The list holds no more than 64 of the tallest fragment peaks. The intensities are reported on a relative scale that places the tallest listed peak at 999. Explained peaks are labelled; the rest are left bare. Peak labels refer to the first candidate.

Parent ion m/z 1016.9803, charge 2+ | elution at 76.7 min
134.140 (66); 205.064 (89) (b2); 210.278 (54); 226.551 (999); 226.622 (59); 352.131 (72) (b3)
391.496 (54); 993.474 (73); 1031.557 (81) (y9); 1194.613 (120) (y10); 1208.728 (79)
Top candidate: GM(+15.99)FASDTIYSDLNVDQIK
Conf.: uncertain
Alternative assignments: none
Neutral mass: 2031.946 Da

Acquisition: This sample is of Fomitopsis pinicola origin. The proteins underwent trypsin digestion. Measured on Orbitrap Exploris 480.